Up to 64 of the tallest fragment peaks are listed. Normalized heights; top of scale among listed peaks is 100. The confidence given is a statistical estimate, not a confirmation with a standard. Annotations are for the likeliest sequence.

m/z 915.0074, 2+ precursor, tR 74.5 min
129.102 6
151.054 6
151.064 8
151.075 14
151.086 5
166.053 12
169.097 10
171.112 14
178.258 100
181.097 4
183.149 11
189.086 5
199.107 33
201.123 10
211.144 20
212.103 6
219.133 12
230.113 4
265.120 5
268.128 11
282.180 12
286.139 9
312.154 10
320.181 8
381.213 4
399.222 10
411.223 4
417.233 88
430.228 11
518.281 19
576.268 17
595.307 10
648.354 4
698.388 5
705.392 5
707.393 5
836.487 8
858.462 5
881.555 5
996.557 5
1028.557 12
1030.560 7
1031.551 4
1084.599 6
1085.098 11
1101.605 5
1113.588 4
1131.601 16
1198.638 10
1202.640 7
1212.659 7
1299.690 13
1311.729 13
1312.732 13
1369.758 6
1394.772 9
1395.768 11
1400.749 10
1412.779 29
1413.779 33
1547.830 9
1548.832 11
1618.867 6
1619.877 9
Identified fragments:
a(2): 183.149
y(2)-H2O: 201.123
b(2): 211.144
y(2): 219.133
internal-PTS-H2O: 268.128
b(3): 282.180
internal-PTS: 286.139
y(3): 320.181
y(4)-H2O: 399.222
y(4): 417.233
internal-TQVT: 430.228
y(5): 518.281
b(6): 595.307
b(8): 836.487
y(16)++: 858.462
b(10): 1084.599
b(11): 1212.659
b(12): 1311.729
b(12) iso1: 1312.732
b(13)-H2O: 1394.772
b(13)-H2O iso1: 1395.768
b(13): 1412.779
b(13) iso1: 1413.779
y(14): 1547.830
y(14) iso1: 1548.832
y(15): 1618.867
y(15) iso1: 1619.877
Best hit: IPAPTDLKFTQVTPTSL (confidence 99%)
Mods: none
Molecular formula: C84H137N19O26
Theoretical neutral mass: 1827.9982 Da
Mass error: +1.1 ppm
Share of listed intensity explained: 50%
Bond coverage: 11 of 16
Protein's organism: Homo sapiens
Neutral mass: 1828.000 Da

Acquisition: Biological source: Homo sapiens. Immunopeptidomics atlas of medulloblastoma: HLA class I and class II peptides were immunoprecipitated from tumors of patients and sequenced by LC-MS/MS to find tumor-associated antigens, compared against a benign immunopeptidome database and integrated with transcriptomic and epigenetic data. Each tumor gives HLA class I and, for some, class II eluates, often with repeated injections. Experimental condition: material: brain tumor tissue; clinical group: medulloblastoma; extract: HLA class II immunoprecipitation (Tü39 and L243). Note that the peptides were measured with no protease digestion. Acquisition details: instrument Orbitrap Fusion Lumos, fragmentation HCD.